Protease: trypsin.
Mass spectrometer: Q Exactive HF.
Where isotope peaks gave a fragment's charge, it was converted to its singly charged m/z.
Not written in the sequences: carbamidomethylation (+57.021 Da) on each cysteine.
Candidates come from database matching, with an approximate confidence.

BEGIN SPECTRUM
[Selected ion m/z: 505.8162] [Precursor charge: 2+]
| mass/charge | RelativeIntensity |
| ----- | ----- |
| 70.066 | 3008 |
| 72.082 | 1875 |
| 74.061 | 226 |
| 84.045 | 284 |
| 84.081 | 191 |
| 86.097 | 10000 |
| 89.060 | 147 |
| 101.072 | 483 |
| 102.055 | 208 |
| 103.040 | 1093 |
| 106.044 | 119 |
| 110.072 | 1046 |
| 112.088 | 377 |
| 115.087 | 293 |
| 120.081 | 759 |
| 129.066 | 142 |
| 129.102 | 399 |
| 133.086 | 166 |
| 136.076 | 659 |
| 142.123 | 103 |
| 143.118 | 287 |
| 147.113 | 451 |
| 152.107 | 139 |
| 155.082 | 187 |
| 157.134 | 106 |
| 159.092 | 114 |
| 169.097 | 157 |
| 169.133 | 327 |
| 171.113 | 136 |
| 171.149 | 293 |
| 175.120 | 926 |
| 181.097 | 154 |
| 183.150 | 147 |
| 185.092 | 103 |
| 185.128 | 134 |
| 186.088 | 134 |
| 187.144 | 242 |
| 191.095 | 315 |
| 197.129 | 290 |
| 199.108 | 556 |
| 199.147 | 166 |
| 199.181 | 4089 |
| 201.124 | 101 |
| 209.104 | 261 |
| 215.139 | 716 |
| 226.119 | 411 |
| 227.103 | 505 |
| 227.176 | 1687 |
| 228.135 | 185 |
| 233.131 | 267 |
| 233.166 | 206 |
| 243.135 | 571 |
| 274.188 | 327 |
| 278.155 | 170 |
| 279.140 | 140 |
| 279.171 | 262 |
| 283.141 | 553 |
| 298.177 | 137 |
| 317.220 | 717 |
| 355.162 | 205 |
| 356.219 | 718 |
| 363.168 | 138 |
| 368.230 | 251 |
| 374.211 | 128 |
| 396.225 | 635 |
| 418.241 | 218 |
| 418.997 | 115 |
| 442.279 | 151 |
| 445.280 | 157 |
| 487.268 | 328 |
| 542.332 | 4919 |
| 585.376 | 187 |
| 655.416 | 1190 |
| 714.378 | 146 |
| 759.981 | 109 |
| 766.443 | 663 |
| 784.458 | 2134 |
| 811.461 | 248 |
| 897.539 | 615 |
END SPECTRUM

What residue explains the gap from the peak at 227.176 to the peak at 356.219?
The match is glutamate (E): gap 129.043, residue mass 129.043.

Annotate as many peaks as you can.
y1 +K	147.113
y3 +GL	317.220
y4 +Q	445.280
y5 +P	542.332
y6 +I	655.416
y7 +E	784.458
y8 +L	897.539
b2 +LL	227.176
b3 +E	356.219
y1-H2O	129.102
y7-H2O	766.443
a2	199.181
int(GL-CO)	143.118
int(GL)	171.113
int(QG)	186.088
int(LE-CO)	215.139
int(PQ)	226.119
int(LE)	243.135
int(PQG)	283.141
int(IPQG)	396.225
imm. P	70.066
imm. E-H2O	84.045
imm. K-NH3	84.081
imm. L/I	86.097
imm. Q	101.072
imm. E	102.055

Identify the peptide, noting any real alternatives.
LLEIPQGLK - 99%